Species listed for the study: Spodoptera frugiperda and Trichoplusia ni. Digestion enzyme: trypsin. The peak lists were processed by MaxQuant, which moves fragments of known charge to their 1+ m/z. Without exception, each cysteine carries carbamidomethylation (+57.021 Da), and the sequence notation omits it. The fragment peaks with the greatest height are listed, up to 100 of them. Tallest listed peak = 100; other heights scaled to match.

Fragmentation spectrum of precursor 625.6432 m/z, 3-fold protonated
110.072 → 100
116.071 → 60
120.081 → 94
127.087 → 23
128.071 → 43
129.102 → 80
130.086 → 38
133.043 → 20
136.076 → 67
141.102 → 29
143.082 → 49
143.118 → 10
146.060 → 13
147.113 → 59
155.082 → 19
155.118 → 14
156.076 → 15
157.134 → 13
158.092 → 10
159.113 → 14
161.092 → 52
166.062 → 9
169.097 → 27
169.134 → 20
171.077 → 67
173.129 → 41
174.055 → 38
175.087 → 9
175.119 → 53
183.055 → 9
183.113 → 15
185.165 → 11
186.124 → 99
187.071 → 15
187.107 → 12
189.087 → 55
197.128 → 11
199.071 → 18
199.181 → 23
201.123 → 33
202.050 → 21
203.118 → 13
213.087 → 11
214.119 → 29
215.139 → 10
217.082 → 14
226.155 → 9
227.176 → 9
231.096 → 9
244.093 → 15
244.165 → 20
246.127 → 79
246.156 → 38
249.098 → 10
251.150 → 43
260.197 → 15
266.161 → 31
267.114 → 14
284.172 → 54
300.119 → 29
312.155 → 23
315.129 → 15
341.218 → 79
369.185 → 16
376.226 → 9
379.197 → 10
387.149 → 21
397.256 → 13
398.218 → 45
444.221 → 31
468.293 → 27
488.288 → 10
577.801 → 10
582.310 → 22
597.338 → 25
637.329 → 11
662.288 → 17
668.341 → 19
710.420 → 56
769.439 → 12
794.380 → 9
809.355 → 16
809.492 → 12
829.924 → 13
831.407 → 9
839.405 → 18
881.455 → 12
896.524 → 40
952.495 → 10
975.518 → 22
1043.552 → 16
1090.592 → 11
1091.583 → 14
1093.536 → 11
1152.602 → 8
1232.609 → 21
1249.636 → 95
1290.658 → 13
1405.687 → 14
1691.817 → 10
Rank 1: STESIADQM(ox)SVLEALHK
Estimated confidence: confident
Mods: oxidation on M9
Calculated monoisotopic mass: 1873.9091 Da
Mass error: -0.7 ppm
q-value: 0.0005
Precursor neutral mass: 1873.908 Da
Annotation:
110.07: H immonium
129.10: y(1)-H2O
171.08: b(2)-H2O
147.11: y(1)
710.42: y(6)
189.09: b(2)
284.17: y(2)
161.09: a(2)
896.52: y(8)
130.09: y(1)-NH3
266.16: y(2)-H2O
300.12: b(3)-H2O
468.29: y(4)
597.34: y(5)
387.15: b(4)-H2O
1043.55: y(9)
315.13: int ADQ
397.26: y(3)
809.49: y(7)
577.80: y(10)-NH3(2+)